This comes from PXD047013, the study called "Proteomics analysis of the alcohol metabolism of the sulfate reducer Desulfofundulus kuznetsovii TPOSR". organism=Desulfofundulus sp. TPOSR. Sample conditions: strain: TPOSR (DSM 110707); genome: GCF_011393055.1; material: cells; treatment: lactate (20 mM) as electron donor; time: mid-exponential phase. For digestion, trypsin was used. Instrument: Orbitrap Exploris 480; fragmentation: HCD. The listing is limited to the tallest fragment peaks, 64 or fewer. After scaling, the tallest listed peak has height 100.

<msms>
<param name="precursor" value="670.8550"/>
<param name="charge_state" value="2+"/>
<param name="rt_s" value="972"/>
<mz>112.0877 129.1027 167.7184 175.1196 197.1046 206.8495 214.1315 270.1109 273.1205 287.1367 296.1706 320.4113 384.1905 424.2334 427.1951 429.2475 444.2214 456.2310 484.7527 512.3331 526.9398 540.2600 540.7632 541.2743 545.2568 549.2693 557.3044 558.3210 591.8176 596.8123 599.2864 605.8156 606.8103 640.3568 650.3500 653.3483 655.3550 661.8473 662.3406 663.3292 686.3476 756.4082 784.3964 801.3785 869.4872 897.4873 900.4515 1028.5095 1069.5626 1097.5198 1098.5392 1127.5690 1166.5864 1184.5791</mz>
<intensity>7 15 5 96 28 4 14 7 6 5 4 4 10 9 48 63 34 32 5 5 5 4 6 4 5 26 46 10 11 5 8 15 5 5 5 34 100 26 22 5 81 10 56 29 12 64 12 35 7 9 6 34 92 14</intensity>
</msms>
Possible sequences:
* GRVGAVDELPGDR (99%)
Backbone bonds with an ion: 8 of 12; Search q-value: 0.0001; Neutral mass: 1339.695 Da; Residues the ladder does not order: G1-R2, G4-A5, P10-D12
Labelled peaks:
imm. R-17 112.0877
y(1) 175.1196
b(2)-17 197.1046
b(2) 214.1315
int. PGD 270.1109
y(2)-17 273.1205
b(3)-17 296.1706
b(8)-17(2+) 384.1905
b(5)-17 424.2334
y(4)-17 427.1951
y(4) 444.2214
y(5) 557.3044
b(7) 655.3550
parent-18(2+) 661.8473
parent-17(2+) 662.3406
y(6) 686.3476
a(8) 756.4082
b(8) 784.3964
y(7) 801.3785
a(9) 869.4872
b(9) 897.4873
y(8) 900.4515
y(10) 1028.5095
y(11) 1127.5690
b(12) 1166.5864